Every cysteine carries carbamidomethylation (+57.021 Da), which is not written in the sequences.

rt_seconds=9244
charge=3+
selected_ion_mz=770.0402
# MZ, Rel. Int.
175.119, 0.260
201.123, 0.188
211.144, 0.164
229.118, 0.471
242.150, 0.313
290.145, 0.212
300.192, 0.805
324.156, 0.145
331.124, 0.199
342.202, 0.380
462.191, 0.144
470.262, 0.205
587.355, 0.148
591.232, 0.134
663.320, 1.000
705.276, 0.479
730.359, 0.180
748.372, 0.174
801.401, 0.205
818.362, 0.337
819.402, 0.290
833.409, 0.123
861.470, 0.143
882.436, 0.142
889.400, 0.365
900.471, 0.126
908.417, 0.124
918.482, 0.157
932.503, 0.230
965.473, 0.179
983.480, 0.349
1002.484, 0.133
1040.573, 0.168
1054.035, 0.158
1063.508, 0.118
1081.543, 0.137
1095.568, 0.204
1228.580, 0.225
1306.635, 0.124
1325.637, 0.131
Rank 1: YKENFTVTPPEIALNEGDDR
Assignment confidence: near certain
Modifications: none
Molecular formula: C101H154N26O36
Calculated monoisotopic mass: 2307.1019 Da
Precursor mass error: -1.4 ppm
Intensity explained: 48%
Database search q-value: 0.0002
Measured neutral mass: 2307.099 Da
What each peak is: y1 at 175.119; y2 at 290.145; y4 at 462.191; y5 at 591.232; y6 at 705.276; y7 at 818.362; y8 at 889.400; y9 at 1002.484; y11 at 1228.580; y12 at 1325.637; y12(2+) at 663.320; b7 at 882.436; b8 at 983.480; b11 at 1306.635; b8-H2O at 965.473; b9-NH3 at 1063.508; TV internal at 201.123; PPE internal at 324.156

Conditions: Conditions of this sample: organism: Synechococcus; treatment: uninfected. The proteins were cleaved with trypsin. Acquisition: HCD on Q Exactive.